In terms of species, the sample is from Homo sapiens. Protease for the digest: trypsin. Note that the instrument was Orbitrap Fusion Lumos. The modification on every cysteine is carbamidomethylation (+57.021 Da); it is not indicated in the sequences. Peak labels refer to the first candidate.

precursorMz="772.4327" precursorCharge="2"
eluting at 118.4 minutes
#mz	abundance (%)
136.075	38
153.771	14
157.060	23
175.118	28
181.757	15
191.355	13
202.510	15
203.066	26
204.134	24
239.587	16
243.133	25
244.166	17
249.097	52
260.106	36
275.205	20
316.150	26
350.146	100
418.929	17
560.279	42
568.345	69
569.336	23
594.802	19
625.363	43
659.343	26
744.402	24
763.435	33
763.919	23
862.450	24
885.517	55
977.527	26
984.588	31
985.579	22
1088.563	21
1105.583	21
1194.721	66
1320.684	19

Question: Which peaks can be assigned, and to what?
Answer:
y2 +GK	204.134
y6	568.345
y7 +G	625.363
y9 +LF	885.517
y10 +V	984.588
y12 +PL	1194.721
b2 +[Gln->pyro-Glu]-QH	249.097
b3 +T	350.146
b5 +PL	560.279
b6 +V	659.343
precursor-H2O++	763.435
precursor-NH3++	763.919

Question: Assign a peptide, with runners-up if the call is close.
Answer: [Gln->pyro-Glu]-QHTPLVLFGPPGIGK
Conf.: confident, 99%